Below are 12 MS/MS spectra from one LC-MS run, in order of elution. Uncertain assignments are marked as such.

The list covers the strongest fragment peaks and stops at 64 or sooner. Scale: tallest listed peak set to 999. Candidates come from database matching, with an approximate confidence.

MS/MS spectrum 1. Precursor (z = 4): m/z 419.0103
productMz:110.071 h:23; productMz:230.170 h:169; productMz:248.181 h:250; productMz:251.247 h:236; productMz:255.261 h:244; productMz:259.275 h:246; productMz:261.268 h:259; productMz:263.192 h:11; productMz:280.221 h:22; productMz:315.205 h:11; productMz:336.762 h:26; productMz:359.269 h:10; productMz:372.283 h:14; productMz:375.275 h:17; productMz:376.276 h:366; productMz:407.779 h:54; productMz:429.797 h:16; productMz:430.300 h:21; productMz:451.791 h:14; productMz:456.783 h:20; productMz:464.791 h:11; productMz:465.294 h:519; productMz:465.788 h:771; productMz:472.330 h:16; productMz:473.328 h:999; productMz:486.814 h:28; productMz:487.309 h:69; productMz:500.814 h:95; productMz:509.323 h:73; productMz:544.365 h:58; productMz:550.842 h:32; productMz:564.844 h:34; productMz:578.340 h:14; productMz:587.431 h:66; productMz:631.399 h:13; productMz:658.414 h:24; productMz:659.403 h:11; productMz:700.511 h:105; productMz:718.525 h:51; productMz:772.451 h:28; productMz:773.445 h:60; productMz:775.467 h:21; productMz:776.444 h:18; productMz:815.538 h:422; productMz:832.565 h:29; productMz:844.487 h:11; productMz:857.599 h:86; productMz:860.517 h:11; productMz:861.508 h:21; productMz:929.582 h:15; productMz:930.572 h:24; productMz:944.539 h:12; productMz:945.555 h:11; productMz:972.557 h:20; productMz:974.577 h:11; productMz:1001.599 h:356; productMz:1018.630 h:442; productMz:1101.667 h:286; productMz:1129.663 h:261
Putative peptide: (+229.16)-K(+229.16)LNDAQ(+0.98)APK(+229.16)
How sure: fairly high
Elemental formula: C66[13C]12H132N15[15N]3O21
Monoisotopic mass: 1672.0128 Da
Organism: Staphylococcus aureus
Peaks accounted for: 230.170: whole tag, 376.276: y1, 407.779: b3^2+, 456.783: b4-17^2+, 465.294: b4^2+, 473.328: y2, 500.814: b5^2+, 544.365: y3, 587.431: b1, 700.511: b2, 929.582: b4, 1101.667: a6, 1129.663: b6

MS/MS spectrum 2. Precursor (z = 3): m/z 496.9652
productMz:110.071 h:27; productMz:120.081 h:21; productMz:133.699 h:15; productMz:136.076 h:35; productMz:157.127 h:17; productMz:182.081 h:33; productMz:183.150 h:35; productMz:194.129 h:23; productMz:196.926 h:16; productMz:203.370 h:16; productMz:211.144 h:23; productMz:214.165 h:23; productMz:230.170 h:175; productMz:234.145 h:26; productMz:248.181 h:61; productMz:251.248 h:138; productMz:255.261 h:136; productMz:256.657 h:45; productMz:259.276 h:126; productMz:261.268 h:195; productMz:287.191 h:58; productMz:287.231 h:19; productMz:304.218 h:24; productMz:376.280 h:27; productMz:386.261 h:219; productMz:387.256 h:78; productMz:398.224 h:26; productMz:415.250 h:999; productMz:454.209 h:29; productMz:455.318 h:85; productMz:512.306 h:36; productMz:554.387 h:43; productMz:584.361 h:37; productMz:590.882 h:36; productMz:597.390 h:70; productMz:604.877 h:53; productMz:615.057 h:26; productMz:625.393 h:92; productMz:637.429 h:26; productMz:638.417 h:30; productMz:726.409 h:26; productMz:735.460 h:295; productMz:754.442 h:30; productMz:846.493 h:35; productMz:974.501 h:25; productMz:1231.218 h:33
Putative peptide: (+229.16)-GQPLEPK(+229.16)VY
How sure: high
Elemental formula: C64[13C]8H115N13[15N]2O18
Monoisotopic mass: 1487.8754 Da
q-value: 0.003
Peptide ends: one end was not made by the enzyme
Peaks accounted for: 136.076: imm(Y), 182.081: y1, 183.150: internal-PL-28, 211.144: internal-PL, 230.170: whole tag, 287.191: b1, 387.256: a2, 398.224: b2-17, 415.250: b2, 455.318: internal-PK(+229.16), 512.306: b3, 554.387: internal-PK(+229.16)V, 584.361: internal-EPK(+229.16), 604.877: b7^2+, 625.393: b4, 638.417: y3, 735.460: y4, 754.442: b5, 846.493: y5-18

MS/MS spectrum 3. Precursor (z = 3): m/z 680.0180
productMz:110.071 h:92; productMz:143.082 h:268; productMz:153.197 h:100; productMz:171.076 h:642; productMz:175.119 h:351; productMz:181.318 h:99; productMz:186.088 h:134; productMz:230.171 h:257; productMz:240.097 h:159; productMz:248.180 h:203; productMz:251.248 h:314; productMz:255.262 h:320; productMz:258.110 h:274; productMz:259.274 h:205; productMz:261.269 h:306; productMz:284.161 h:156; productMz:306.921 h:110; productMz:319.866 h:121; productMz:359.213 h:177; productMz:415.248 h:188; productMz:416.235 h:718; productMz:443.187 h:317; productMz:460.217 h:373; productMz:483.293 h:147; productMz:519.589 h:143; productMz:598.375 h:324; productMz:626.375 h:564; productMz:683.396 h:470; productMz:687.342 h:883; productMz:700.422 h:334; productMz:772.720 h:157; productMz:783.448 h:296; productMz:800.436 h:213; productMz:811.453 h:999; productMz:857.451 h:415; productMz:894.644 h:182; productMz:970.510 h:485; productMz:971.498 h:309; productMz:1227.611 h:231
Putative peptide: (+229.16)-EGPLGQP(+15.99)GSP(+15.99)GLGGLP(+15.99)GDR
How sure: medium
Peaks accounted for: 143.082: internal-P(+15.99)G-28, 171.076: internal-P(+15.99)G, 175.119: y1, 186.088: internal-GQ, 230.171: whole tag, 240.097: internal-P(+15.99)GS-18, 258.110: internal-P(+15.99)GS, 284.161: internal-P(+15.99)GL, 359.213: b1, 416.235: b2, 443.187: y4-17, 460.217: y4, 598.375: a4, 626.375: b4, 683.396: b5, 687.342: y7, 800.436: y8, 811.453: b6, 857.451: y9, 970.510: y10, 1227.611: y13

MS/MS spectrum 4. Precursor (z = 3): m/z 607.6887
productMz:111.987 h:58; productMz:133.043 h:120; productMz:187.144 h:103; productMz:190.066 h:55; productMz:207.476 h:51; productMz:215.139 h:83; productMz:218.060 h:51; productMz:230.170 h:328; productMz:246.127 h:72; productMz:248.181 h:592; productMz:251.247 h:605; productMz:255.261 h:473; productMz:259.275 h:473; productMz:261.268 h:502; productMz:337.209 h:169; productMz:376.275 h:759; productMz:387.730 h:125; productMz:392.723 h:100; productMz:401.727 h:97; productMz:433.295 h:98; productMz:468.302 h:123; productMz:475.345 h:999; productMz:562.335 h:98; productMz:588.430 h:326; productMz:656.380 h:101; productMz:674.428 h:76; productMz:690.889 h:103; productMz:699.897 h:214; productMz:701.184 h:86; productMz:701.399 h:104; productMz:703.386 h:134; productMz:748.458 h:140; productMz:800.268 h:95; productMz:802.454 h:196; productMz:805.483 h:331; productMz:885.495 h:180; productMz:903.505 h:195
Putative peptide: (+229.16)-TPSSTVTLGC(+57.02)LVK(+229.16)
How sure: high
Elemental formula: C74[13C]8H143N17[15N]2O24S
Monoisotopic mass: 1820.0483 Da
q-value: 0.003
Peptide ends: one end was not made by the enzyme
Peaks accounted for: 133.043: imm(C(cam)), 230.170: whole tag, 376.275: y1, 475.345: y2, 588.430: y3, 703.386: b5, 748.458: y4, 802.454: b6, 805.483: y5, 885.495: b7-18, 903.505: b7

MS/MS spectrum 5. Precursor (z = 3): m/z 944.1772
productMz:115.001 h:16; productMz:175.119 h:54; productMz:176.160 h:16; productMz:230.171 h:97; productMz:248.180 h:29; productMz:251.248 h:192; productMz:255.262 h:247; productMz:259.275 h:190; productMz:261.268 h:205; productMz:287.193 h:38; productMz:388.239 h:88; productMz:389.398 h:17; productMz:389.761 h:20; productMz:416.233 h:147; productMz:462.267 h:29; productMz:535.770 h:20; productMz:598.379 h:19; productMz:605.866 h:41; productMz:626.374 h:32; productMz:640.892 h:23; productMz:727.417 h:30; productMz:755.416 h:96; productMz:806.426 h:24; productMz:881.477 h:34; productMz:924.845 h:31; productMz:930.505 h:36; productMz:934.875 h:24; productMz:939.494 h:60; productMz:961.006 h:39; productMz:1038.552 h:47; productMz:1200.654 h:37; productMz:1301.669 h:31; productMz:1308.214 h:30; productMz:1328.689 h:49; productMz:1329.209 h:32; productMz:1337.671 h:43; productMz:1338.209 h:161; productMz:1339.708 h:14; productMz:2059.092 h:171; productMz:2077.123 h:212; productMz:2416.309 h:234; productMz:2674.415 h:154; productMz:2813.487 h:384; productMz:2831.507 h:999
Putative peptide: (+229.16)-GQ(+0.98)PLEPK(+229.16)VYTMGPPREELSSR
How sure: fairly high
Elemental formula: C119[13C]8H206N30[15N]2O38S
Monoisotopic mass: 2829.5101 Da
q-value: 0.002
Peaks accounted for: 175.119: y1, 230.171: whole tag, 287.193: b1, 388.239: a2, 416.233: b2, 462.267: y4, 598.379: a4, 626.374: b4, 727.417: b9-18^2+, 755.416: b5, 1038.552: y16^2+, 1328.689: b20^2+, 2059.092: y16-17

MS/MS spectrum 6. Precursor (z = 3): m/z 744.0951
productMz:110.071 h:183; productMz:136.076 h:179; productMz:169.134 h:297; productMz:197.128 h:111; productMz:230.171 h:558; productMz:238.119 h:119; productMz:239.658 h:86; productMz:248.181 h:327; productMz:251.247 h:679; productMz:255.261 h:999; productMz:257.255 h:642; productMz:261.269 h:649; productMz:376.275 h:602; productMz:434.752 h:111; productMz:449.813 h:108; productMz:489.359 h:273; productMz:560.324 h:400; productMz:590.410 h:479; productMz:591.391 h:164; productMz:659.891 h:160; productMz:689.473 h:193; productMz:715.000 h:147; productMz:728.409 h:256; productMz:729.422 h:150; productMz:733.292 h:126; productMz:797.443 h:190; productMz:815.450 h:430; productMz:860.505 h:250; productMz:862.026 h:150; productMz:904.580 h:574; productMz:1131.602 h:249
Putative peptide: (+229.16)-TQTPASVSEPVGGTVTIK(+229.16)
How sure: fairly high
Elemental formula: C92[13C]8H170N22[15N]2O32
Monoisotopic mass: 2229.2622 Da
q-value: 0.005
Peptide ends: one end was not made by the enzyme
Peaks accounted for: 230.171: whole tag, 376.275: y1, 489.359: y2, 560.324: b3, 590.410: y3, 689.473: y4, 728.409: b5, 797.443: b6-18, 815.450: b6, 904.580: y7

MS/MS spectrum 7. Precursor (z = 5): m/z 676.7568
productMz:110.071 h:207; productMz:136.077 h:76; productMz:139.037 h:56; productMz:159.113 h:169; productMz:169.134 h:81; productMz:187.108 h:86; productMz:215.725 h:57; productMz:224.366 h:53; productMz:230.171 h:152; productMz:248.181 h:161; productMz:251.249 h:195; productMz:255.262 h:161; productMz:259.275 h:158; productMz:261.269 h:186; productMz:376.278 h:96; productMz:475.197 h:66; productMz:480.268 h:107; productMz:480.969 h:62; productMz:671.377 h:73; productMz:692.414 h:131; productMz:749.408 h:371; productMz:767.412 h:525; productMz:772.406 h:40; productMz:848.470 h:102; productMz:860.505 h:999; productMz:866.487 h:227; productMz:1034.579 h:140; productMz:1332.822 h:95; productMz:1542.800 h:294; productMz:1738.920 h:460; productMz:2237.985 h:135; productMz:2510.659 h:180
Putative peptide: (+229.16)-YSLSSVVSVTSSSQPVTC(+57.02)NVAHPATNTK(+229.16)
How sure: fairly high
Elemental formula: C139[13C]8H241N37[15N]2O49S
Monoisotopic mass: 3378.7495 Da
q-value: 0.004
Peptide ends: one end was not made by the enzyme
Peaks accounted for: 110.071: imm(H), 136.077: imm(Y), 159.113: internal-SV-28, 187.108: internal-SV, 230.171: whole tag, 376.278: y1, 475.197: internal-VTC(+57.02)N, 480.268: b2, 692.414: y4, 749.408: b5-18, 767.412: b5, 848.470: b6-18, 860.505: y6, 866.487: b6, 1034.579: b8-18, 1542.800: y12, 1738.920: b15

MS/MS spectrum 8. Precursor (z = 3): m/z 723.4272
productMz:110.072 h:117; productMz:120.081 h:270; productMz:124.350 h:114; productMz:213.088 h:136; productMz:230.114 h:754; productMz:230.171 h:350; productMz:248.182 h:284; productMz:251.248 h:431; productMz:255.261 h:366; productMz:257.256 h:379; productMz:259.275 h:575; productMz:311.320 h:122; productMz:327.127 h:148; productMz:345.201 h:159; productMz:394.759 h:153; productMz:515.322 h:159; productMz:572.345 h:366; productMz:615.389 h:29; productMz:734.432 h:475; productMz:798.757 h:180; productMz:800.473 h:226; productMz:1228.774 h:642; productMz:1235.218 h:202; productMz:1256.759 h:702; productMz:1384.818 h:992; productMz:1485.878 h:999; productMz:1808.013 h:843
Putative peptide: (+229.16)-ALK(+229.16)EENIQTLLINPN
How sure: fairly high
Elemental formula: C91[13C]8H168N22[15N]2O29
Monoisotopic mass: 2167.2618 Da
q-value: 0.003
Organism: Mus musculus
Peptide ends: one end was not made by the enzyme
Peaks accounted for: 213.088: y2-17, 230.114: y2, 230.171: whole tag, 327.127: y3-17, 515.322: b5^2+, 572.345: b6^2+, 734.432: b9-18^2+, 1228.774: a7, 1256.759: b7, 1384.818: b8, 1485.878: b9

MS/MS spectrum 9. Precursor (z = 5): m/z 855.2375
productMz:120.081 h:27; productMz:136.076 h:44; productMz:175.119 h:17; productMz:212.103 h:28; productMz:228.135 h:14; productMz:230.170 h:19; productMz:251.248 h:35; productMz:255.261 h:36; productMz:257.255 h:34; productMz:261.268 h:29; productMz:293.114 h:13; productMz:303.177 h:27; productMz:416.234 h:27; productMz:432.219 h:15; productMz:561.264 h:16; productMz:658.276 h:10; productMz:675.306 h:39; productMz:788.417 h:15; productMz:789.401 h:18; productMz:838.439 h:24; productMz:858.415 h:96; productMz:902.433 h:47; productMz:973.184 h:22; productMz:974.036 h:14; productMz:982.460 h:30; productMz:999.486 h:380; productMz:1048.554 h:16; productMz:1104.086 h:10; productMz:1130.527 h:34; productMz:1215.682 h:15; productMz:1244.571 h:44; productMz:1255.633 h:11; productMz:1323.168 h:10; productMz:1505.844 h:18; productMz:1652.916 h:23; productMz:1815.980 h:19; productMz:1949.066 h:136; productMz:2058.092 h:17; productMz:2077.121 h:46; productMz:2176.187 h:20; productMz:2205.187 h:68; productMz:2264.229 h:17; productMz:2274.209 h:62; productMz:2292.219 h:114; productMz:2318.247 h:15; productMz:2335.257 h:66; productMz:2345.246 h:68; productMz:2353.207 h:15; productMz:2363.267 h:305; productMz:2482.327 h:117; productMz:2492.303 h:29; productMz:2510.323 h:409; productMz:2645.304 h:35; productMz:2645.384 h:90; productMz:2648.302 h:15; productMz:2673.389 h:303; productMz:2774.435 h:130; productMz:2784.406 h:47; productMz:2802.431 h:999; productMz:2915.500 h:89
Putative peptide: (+229.16)-ADAQQN(+0.98)K(+229.16)FNK(+229.16)DQQSAFYEILNMPNLNEEQR
How sure: low
Also possible: (+229.16)-ADAQQ(+0.98)NK(+229.16)FNK(+229.16)DQQSAFYEILNMPNLNEEQR (very low); (+229.16)-ADAQ(+0.98)QNK(+229.16)FNK(+229.16)DQQSAFYEILNMPNLNEEQR (very low)
The fragments leave the site open.
Organism: Staphylococcus aureus
Peaks accounted for (top candidate): 120.081: imm(F), 136.076: imm(Y), 175.119: y1, 212.103: internal-PN, 228.135: internal-LN, 230.170: whole tag, 293.114: internal-YE, 303.177: y2, 416.234: b2, 432.219: y3, 561.264: y4, 658.276: y5-17, 675.306: y5, 788.417: b15^3+, 858.415: b6, 902.433: y7, 982.460: y8-17, 999.486: y8, 1130.527: y9, 1215.682: b7, 1244.571: y10, 1949.066: b11, 2077.121: b12, 2205.187: b13, 2264.229: a14, 2274.209: b14-18, 2292.219: b14, 2335.257: a15, 2345.246: b15-18, 2363.267: b15, 2482.327: a16, 2492.303: b16-18, 2510.323: b16, 2645.384: a17, 2673.389: b17, 2774.435: a18, 2784.406: b18-18, 2802.431: b18, 2915.500: b19

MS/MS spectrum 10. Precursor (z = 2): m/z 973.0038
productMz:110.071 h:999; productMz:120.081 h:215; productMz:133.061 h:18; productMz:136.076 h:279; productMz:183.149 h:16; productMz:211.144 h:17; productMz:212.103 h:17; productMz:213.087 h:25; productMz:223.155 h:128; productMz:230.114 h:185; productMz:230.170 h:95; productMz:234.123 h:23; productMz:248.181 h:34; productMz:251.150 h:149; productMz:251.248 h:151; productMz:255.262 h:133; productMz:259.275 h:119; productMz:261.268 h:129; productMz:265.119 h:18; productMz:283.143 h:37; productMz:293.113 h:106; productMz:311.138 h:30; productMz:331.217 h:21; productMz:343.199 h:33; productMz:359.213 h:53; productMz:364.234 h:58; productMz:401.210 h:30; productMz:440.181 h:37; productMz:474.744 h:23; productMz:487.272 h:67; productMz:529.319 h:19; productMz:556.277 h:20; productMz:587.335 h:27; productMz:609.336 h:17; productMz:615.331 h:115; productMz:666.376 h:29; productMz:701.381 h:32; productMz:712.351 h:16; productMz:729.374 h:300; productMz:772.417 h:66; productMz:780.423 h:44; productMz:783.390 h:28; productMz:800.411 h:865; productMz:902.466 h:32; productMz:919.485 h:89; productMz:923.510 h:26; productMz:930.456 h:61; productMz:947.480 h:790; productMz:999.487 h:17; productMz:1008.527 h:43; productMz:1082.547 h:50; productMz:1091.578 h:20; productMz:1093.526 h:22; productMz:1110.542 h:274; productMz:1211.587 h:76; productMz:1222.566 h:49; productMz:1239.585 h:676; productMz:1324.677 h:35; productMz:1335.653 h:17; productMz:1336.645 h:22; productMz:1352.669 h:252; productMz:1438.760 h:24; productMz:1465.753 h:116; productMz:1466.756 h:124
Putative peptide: (+229.16)-EQQNAFYEILHLPN
How sure: high
Elemental formula: C86[13C]4H134N21[15N]O26
Monoisotopic mass: 1943.9944 Da
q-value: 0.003
Organism: Staphylococcus aureus
Peptide ends: one end was not made by the enzyme
Peaks accounted for: 110.071: imm(H), 120.081: imm(F), 133.061: y1, 136.076: imm(Y), 183.149: internal-LP-28, 211.144: internal-LP, 212.103: y2-18, 213.087: y2-17, 223.155: internal-LH-28, 230.114: y2, 230.170: whole tag, 251.150: internal-LH, 265.119: internal-YE-28, 283.143: internal-FY-28, 293.113: internal-YE, 311.138: internal-FY, 331.217: a1, 343.199: y3, 359.213: b1, 364.234: internal-ILH, 440.181: internal-FYE, 487.272: b2, 587.335: a3, 615.331: b3, 701.381: a4, 712.351: b4-17, 729.374: b4, 772.417: a5, 783.390: b5-17, 800.411: b5, 919.485: a6, 930.456: b6-17, 947.480: b6, 1082.547: a7, 1110.542: b7, 1211.587: a8, 1222.566: b8-17, 1239.585: b8, 1324.677: a9, 1335.653: b9-17, 1336.645: b9-17 isotope, 1352.669: b9, 1465.753: b10, 1466.756: b10 isotope

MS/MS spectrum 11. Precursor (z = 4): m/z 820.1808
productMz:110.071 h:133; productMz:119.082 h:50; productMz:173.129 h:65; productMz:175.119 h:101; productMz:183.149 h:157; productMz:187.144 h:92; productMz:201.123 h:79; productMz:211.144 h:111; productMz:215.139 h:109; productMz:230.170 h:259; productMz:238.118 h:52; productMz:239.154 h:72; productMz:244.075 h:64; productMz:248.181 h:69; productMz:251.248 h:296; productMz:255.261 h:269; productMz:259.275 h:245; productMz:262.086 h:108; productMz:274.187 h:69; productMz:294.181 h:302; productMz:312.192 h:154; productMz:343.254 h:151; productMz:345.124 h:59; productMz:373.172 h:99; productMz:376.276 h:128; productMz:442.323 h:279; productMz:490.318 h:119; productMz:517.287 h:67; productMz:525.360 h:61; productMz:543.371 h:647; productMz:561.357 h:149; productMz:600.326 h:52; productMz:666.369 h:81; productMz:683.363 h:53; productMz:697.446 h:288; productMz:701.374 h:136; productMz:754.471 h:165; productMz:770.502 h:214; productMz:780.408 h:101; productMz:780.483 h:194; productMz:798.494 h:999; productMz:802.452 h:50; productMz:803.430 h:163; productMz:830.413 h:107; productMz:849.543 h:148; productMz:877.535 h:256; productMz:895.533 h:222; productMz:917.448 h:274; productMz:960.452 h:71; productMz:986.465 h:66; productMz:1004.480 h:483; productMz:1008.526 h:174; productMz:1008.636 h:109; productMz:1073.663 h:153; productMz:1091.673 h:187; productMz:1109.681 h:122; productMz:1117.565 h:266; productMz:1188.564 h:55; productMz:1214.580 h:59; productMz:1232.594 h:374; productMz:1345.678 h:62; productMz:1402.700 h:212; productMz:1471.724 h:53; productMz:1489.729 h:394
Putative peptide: (+229.16)-LVTPTPGLTLTC(+57.02)TVSGFSLSSYDMGWVR via the M+3 peak
How sure: medium
Also possible: (+229.16)-LVTPTGPLTLTC(+57.02)TVSGFSLSSYDMGWVR via the M+3 peak (very low)
The peaks leave doubt about the order of one residue pair.
Peaks accounted for (top candidate): 175.119: y1, 230.170: whole tag, 274.187: y2, 343.254: b1, 373.172: y6-18^2+, 442.323: b2, 517.287: y4, 525.360: b3-18, 543.371: b3, 877.535: b7-18, 1008.636: b8, 1091.673: b9-18, 1109.681: b9

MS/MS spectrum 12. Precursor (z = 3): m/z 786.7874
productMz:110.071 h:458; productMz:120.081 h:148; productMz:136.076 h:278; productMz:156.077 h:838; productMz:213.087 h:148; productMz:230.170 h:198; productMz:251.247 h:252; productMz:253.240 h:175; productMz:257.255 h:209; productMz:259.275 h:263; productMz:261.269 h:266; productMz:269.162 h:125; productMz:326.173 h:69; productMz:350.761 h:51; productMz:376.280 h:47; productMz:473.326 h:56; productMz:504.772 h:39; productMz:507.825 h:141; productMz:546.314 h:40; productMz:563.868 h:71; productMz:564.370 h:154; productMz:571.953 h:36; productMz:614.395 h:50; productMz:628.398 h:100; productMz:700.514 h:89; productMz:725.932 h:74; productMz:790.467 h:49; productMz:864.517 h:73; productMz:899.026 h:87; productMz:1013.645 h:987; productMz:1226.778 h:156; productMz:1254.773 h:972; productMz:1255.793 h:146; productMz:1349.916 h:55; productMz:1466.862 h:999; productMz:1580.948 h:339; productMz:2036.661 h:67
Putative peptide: (+229.16)-LK(+229.16)PTDIQPDIFSYLLH
How sure: high
Elemental formula: C106[13C]8H178N22[15N]2O29
Monoisotopic mass: 2357.3401 Da
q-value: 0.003
Organism: Mus musculus
Peptide ends: one end was not made by the enzyme
Peaks accounted for: 110.071: imm(H), 120.081: imm(F), 136.076: imm(Y), 156.077: y1, 213.087: internal-PD, 230.170: whole tag, 269.162: y2, 326.173: internal-PDI, 350.761: b2^2+, 563.868: b6^2+, 700.514: b2, 899.026: b12-17^2+, 1013.645: b5, 1254.773: b7, 1466.862: b9

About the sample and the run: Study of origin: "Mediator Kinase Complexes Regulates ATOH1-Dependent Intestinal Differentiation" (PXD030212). Sample species: Mus musculus. The study asks how the Mediator kinases CDK8 and CDK19 control intestinal secretory cell differentiation. Mouse small intestinal organoids lacking both kinases were compared with wild-type organoids by phospho-proteomics, and Mediator and SWI/SNF interactors were identified by immunoprecipitation (MED1, MED12, ARID1A, IgG controls). The one deposited run is a TMT-multiplexed mix of conditions. Sample conditions: material: small intestinal organoids. The protease here was trypsin. Measured on Orbitrap Exploris 480.